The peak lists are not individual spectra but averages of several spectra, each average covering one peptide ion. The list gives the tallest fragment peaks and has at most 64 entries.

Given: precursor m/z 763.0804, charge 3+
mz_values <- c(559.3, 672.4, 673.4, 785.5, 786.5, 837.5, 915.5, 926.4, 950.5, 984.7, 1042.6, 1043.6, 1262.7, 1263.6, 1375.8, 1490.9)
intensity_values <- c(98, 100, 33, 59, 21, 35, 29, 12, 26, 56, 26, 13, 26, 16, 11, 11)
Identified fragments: 559.3 y(5); 672.4 y(6); 785.5 y(7); 1042.6 y(9); 1262.7 y(11); 1375.8 y(12); 984.7 y(17)++; 673.4 y(6) iso1; 786.5 y(7) iso1; 1043.6 y(9) iso1; 1263.6 y(11) iso1
Possible sequences:
#1 ATFPMIHNLGYQELLSALIR (confidence 90%)
Mods: none | Calculated mass: 2286.2195 Da | Order not shown by the fragments: A1-F3, P4-N8, G10-Y11, Q12-E13, S16-R20

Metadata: Taxon: Zea mays. Ions fragmented via HCD. Fragment m/z values are accurate only to about 0.5.